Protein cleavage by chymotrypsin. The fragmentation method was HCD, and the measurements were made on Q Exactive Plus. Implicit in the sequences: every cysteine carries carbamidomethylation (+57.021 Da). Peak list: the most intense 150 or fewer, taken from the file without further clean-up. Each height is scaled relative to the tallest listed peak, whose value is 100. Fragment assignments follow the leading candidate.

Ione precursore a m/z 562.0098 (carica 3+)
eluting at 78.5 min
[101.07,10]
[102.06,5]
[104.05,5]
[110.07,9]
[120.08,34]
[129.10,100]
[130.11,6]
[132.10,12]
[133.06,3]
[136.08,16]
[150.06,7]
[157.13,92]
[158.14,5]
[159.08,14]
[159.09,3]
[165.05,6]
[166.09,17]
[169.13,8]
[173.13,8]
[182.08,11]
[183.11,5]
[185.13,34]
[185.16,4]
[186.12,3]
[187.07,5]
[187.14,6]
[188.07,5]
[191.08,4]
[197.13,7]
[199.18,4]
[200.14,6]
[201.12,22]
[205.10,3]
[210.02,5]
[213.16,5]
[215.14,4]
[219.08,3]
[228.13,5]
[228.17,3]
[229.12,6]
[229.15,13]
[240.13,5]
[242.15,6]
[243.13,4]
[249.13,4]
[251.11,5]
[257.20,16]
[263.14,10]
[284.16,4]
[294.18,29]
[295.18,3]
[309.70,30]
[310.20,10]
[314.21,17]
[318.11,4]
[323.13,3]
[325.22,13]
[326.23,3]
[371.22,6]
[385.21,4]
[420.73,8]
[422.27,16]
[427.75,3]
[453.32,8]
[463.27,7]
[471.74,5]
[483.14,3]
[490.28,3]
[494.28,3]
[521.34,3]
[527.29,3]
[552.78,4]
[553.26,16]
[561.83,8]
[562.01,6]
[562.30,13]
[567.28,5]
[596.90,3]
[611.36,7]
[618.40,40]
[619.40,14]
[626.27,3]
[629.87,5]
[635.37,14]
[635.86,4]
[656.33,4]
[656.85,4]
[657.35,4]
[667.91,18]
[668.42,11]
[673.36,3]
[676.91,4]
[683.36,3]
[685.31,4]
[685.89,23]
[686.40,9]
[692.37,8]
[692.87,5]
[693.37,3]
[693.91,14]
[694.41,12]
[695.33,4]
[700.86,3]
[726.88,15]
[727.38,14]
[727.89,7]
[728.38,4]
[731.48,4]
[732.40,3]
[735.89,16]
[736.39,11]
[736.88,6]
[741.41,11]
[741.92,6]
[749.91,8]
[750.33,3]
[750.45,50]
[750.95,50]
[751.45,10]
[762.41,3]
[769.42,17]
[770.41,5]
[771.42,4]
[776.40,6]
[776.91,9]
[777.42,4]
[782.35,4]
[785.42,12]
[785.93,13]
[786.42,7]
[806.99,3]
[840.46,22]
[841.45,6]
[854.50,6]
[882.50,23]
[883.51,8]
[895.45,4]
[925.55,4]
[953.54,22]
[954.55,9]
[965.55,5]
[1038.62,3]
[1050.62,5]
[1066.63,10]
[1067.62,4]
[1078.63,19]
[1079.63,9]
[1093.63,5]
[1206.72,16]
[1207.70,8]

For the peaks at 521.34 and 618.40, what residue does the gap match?
A residue mass of 97.05, that of proline (P), matches the observed gap of 97.06.

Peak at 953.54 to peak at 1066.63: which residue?
It works out to 113.09, which fits leucine or isoleucine (L/I) (residue mass 113.08).

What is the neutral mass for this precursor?
M = (m/z − 1.00728) × 3 = 1683.008 Da.

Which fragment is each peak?
imm Q at 101.07, imm E at 102.06, imm F at 120.08, a(2) at 157.13, a(2) iso1 at 158.14, y(1) at 166.09, b(2) at 185.13, y(2) at 294.18, y(2) iso1 at 295.18, y(5)++ at 309.70, y(5)++ iso1 at 310.20, internal-PVK at 325.22, internal-PVK iso1 at 326.23, b(7)++ at 420.73, y(3) at 422.27, internal-PVKK at 453.32, y(4) at 521.34, internal-LQER at 527.29, precursor+++ at 562.01, y(5) at 618.40, y(5) iso1 at 619.40, y(10)++ at 629.87, y(11)++ at 693.91, y(11)++ iso1 at 694.41, y(6) at 731.48, y(12)++ at 750.45, y(12)++ iso1 at 750.95, y(12)++ iso2 at 751.45, y(13)++ at 806.99, b(7) at 840.46, b(7) iso1 at 841.45, b(8) at 953.54, a(9) at 1038.62, b(9) at 1066.63

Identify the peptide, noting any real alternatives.
AILQERELLPVKKF
Confidence: 99%

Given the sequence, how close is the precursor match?
With a calculated m/z of 562.0101, the error comes to -0.4 ppm.

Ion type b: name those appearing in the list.
b2, b7, b8 and b9.

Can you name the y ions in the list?
y1, y2, y3, y4, y5, y6, y10, y11, y12 and y13.

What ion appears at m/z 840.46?
For m/z 840.46, the assignment is b(7): the first 7 residues (AILQERE), charge 1+.